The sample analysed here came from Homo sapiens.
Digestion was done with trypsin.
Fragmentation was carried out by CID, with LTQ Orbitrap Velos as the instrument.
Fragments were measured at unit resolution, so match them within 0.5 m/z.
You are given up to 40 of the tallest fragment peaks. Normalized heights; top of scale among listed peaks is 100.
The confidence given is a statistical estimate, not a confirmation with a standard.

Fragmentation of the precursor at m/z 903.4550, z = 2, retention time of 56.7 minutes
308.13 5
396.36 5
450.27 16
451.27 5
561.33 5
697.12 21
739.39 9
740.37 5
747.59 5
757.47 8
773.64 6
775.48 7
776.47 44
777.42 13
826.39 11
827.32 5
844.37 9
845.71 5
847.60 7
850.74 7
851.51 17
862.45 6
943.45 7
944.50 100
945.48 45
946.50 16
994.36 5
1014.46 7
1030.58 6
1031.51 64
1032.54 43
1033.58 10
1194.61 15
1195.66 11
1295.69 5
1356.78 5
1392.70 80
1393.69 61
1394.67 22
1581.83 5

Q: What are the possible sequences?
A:
1. GPASTPTYSPAPTQPAPR[Label:13C(6)15N(4)] (confidence 99%)

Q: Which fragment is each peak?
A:
- b5-H2O, 396.36
- y4, 450.27
- y4 isotope, 451.27
- y5-NH3, 561.33
- y13++, 697.12
- y14++, 747.59
- b8-H2O, 757.47
- b8, 775.48
- y7, 776.47
- y7 isotope, 777.42
- y16++, 826.39
- b9-H2O, 844.37
- y8, 847.60
- b9, 862.45
- y9, 944.50
- y9 isotope, 945.48
- y10-NH3, 1014.46
- b11, 1030.58
- y10, 1031.51
- y10 isotope, 1032.54
- y11, 1194.61
- y11 isotope, 1195.66
- y12, 1295.69
- b14, 1356.78
- y13, 1392.70
- y13 isotope, 1393.69

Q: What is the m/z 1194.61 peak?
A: m/z 1194.61: y11, the last 11 residues (YSPAPTQPAPR), charge 1+.

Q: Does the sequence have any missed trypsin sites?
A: None were missed.